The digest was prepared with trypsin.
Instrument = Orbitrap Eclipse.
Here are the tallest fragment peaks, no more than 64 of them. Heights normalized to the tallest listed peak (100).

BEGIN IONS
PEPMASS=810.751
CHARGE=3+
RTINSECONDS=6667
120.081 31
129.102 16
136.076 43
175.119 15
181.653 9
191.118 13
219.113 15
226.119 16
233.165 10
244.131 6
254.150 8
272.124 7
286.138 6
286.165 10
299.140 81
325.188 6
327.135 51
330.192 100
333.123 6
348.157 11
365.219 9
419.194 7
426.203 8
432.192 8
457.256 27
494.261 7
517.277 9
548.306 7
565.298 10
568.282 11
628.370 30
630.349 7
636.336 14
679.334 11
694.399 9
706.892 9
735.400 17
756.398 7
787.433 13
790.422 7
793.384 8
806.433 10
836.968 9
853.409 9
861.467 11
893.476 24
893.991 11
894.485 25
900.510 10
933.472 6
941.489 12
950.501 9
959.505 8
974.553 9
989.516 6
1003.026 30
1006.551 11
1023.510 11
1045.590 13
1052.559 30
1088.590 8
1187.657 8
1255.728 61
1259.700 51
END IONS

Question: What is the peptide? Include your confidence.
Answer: YYVSMNVADKPGVLSAVAAEFAK
Confidence: 0.99

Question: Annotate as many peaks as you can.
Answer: immonium F (120.081); y1-H2O+ (129.102); immonium Y (136.076); int DK (244.131); int PGV (254.150); int AAE (272.124); int VAD (286.138); a2+ (299.140); b2+ (327.135); int SMN (333.123); y3+ (365.219); b3+ (426.203); int VSMN (432.192); y4+ (494.261); y5+ (565.298); y13++ (630.349); y6+ (636.336); y14++ (694.399); y7+ (735.400); y22+++ (756.398); y16++ (787.433); y17++ (836.968); y9+ (893.476); y18++ (893.991); y9+ isotope (894.485); b18++ (933.472); y19-H2O++ (950.501); y19++ (959.505); y20++ (1003.026); y10+ (1006.551); y21++ (1052.559); y11-NH3+ (1088.590); y13+ (1259.700)
Likely co-fragmented peptide: FAEALDDDLSVPIALAEIHHVR, 3+, precursor 811.09. Ions: y1+ (175.119); b2+ (219.113); b3+ (348.157); b4+ (419.194); y4+ (548.306); y7+ (861.467); y8+ (974.553); y9+ (1045.590); y11+ (1255.728)